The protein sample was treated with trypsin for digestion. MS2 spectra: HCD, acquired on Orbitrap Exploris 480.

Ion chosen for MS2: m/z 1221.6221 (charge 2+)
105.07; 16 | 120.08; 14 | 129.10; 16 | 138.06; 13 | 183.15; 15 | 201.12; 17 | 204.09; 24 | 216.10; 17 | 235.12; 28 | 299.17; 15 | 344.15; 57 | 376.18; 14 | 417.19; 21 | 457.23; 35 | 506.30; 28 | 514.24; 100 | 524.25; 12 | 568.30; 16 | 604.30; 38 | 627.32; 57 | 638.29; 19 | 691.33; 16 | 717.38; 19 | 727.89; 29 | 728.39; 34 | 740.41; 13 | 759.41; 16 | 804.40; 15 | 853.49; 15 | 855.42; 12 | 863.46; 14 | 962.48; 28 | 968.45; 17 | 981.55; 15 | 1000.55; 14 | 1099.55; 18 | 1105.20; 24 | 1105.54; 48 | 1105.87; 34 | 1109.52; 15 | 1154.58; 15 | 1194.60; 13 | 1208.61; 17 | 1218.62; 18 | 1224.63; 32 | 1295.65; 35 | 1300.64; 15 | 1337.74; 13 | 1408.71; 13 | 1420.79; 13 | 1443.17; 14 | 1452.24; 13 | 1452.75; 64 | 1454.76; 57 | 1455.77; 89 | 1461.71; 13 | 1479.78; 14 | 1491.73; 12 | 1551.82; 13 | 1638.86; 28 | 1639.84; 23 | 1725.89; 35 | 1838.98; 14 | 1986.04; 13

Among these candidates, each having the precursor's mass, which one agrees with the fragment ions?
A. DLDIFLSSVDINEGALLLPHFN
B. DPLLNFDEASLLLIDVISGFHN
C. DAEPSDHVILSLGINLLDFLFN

Pick A, DLDIFLSSVDINEGALLLPHFN. In terms of matched b and y ions, the counts are 23 for A, 1 for B and 0 for C.

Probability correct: 0.90
Fragment annotation: 120.08: immonium F | 201.12: a2 | 235.12: PH internal | 344.15: b3 | 376.18: DIF internal | 417.19: y3 | 457.23: b4 | 514.24: y4 | 604.30: b5 | 627.32: y5 | 717.38: b6 | 740.41: y6 | 804.40: b7 | 853.49: y7 | 863.46: y16²⁺ | 981.55: y9 | 1105.54: b10 | 1218.62: b11 | 1224.63: y11 | 1337.74: y12 | 1452.75: y13 | 1461.71: b13 | 1551.82: y14 | 1638.86: y15 | 1725.89: y16 | 1838.98: y17 | 1986.04: y18